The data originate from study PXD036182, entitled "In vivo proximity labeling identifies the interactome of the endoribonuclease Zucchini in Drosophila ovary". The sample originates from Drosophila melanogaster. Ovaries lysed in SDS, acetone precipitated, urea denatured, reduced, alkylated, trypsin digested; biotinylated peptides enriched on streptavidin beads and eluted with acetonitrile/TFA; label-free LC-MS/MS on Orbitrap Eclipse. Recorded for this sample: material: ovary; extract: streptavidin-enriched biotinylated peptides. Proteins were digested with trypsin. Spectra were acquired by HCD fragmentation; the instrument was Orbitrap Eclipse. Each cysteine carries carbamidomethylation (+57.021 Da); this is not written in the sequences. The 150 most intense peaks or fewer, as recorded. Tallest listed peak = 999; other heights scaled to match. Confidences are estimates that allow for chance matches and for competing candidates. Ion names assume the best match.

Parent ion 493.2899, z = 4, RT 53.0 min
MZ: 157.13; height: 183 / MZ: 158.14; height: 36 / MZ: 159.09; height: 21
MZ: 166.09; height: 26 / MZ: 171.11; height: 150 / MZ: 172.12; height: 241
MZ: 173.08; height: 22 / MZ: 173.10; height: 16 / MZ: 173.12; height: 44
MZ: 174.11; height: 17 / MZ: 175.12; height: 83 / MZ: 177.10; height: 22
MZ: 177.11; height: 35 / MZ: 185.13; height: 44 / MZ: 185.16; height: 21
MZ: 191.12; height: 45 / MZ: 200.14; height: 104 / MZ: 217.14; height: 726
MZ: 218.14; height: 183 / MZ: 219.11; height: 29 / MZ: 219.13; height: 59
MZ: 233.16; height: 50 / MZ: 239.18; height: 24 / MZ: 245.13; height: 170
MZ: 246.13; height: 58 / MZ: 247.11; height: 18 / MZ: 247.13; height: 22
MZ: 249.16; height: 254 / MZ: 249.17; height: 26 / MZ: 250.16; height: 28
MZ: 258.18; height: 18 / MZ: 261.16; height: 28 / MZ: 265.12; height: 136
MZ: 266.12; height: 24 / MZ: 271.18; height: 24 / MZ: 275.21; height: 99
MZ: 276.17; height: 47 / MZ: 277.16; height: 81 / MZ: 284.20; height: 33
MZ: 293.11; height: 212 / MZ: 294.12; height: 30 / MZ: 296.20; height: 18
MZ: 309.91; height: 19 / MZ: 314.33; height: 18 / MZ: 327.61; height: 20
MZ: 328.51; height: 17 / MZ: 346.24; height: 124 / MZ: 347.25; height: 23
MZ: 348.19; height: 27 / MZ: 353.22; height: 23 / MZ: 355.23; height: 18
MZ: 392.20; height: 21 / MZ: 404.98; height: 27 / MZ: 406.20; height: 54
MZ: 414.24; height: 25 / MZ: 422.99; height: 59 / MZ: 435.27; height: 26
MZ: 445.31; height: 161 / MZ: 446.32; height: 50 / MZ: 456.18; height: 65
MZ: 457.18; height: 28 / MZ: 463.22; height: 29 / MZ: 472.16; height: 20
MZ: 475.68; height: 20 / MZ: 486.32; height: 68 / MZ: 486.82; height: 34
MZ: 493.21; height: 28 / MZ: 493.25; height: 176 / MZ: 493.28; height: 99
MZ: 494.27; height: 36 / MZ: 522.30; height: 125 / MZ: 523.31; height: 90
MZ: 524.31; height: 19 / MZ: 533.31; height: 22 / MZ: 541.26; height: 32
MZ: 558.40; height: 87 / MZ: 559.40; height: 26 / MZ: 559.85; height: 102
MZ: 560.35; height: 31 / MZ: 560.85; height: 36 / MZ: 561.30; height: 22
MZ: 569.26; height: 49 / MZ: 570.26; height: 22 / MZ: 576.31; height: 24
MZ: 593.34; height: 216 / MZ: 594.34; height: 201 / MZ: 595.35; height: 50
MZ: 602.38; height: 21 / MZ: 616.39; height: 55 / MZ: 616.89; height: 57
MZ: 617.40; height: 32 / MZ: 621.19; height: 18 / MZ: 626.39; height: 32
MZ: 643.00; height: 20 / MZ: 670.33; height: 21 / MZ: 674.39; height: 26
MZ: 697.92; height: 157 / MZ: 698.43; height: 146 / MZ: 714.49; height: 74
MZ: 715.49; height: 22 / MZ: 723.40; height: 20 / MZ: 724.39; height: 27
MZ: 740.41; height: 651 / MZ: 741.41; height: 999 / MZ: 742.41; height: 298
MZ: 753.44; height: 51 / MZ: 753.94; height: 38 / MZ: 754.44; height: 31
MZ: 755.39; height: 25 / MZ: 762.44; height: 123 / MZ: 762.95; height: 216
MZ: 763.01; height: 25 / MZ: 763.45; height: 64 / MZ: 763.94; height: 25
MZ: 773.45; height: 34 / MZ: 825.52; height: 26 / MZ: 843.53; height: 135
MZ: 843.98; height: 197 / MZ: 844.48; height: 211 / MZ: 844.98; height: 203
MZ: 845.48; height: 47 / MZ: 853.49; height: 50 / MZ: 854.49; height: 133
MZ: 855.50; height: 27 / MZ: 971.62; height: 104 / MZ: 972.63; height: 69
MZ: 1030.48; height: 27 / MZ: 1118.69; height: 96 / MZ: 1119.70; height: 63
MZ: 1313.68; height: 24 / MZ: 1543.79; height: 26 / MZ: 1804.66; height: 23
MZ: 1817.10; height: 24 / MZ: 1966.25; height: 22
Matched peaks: 275.21 is y2 +KK | 346.24 is y3 +A | 445.31 is y4 +V | 558.40 is y5 +I | 714.49 is y7 +GV | 843.53 is y8 +E | 971.62 is y9 +K | 486.32 is y9^2 | 1118.69 is y10 +F | 559.85 is y10^2 | 616.39 is y11^2 +L | 697.92 is y12^2 +Y | 762.44 is y13^2 +E | 843.98 is y14^2 +Y | 171.11 is b2 +VA | 284.20 is b3 +I | 576.31 is b5 +YE | 1313.68 is b11 | 258.18 is y2-NH3 | 825.52 is y8-H2O | 753.44 is y13-H2O^2 | 348.19 is AIY internal | 406.20 is IYE internal | 414.24 is KEGV internal | 456.18 is YEY internal | 569.26 is IYEY internal | 347.25 is y3+i | 446.32 is y4+i | 457.18 is YEY internal+i | 486.82 is y9^2+i | 559.40 is y5+i | 560.35 is y10^2+i | 560.85 is y10^2+2i | 570.26 is IYEY internal+i | 616.89 is y11^2+i | 617.40 is y11^2+2i | 698.43 is y12^2+i | 715.49 is y7+i | 753.94 is y13-H2O^2+i | 754.44 is y13-H2O^2+2i | 762.95 is y13^2+i | 763.45 is y13^2+2i | 844.48 is y14^2+i | 844.98 is y14^2+2i | 845.48 is y14^2+3i | 972.63 is y9+i | 1119.70 is y10+i
Top hit: VAIYEYLFKEGVIVAKK - likely; alternatively VAIYEYLFKEGVLVAKK - long shot
These differ only by I and L, which have the same mass.
Observed mass: 1969.130 Da